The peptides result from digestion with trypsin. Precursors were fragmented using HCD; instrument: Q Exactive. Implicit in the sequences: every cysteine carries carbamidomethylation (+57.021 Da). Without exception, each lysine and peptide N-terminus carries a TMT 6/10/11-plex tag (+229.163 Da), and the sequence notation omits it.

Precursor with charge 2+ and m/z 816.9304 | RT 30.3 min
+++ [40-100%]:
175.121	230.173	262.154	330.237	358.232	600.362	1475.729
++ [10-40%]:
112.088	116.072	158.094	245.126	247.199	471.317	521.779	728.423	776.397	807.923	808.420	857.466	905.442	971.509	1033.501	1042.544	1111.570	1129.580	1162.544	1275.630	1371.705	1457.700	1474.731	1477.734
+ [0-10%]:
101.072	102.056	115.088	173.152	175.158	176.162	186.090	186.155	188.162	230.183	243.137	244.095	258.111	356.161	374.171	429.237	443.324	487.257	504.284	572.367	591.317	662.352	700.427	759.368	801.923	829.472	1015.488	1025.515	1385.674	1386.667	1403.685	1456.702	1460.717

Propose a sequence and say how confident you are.
#1 QLEQENASLESR (0.99)

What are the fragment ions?
101.072 immonium Q
102.056 immonium E
112.088 immonium R-NH3
158.094 y1-NH3
175.121 y1
186.090 internal-NA
230.173 intact tag
243.137 internal-LE
244.095 internal-EN
245.126 y2-NH3
258.111 internal-EQ
262.154 y2
330.237 a1
358.232 b1
374.171 y3-NH3
443.324 a2
471.317 b2
487.257 y4-NH3
504.284 y4
572.367 a3
591.317 y5
600.362 b3
662.352 y6
700.427 a4
728.423 b4
759.368 y7-NH3
776.397 y7
807.923 prec-H2O++
808.420 prec-NH3++
829.472 a5
857.466 b5
905.442 y8
971.509 b6
1015.488 y9-H2O
1025.515 b7-NH3
1033.501 y9
1042.544 b7
1111.570 b8-H2O
1129.580 b8
1162.544 y10
1275.630 y11
1371.705 b10

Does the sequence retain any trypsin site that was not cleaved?
The peptide contains none.

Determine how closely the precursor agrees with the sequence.
Referenced to the computed m/z of 816.9232, the error is +8.9 ppm.

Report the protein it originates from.
Keratin, type I cuticular Ha5 (Krt35, Q497I4, Mus musculus), residues 117 to 128.